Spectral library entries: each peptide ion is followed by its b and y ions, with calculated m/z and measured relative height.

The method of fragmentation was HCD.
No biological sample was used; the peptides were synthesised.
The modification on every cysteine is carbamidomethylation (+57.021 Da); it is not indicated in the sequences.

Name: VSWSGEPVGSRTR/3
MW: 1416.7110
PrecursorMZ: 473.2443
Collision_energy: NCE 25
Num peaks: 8
187.108 15 b2
386.725 13 y7^2
451.246 3 y8^2
460.219 1 b4
479.757 35 y9^2
523.273 87 y10^2
616.313 100 y11^2
659.829 73 y12^2

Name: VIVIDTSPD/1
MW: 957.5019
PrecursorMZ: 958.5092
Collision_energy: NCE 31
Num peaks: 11
213.160 100 b2
231.098 70 y2
312.228 100 b3
318.130 16 y3
419.177 2 y4
425.312 15 b4
534.204 1 y5
540.339 13 b5
641.387 9 b6
647.288 3 y6
728.419 2 b7

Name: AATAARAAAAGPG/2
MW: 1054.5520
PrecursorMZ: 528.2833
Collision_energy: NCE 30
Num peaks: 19
143.081 6 b2
173.092 100 y2
230.114 46 y3
244.129 4 b3
301.151 8 y4
371.204 1 y9^2
372.188 4 y5
378.212 2 b9^2
457.246 1 y11^2
542.305 3 b6
613.342 3 b7
670.363 4 y8
684.379 14 b8
741.400 17 y9
755.416 23 b9
812.437 12 y10
826.453 42 b10
883.474 75 b11
913.485 10 y11

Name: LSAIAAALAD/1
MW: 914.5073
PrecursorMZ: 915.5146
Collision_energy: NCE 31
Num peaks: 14
201.123 6 b2
205.082 6 y2
272.160 33 b3
318.166 5 y3
385.245 18 b4
389.203 3 y4
456.282 33 b5
460.240 3 y5
527.319 72 b6
531.277 3 y6
598.356 100 b7
644.361 1 y7
711.440 19 b8
782.477 3 b9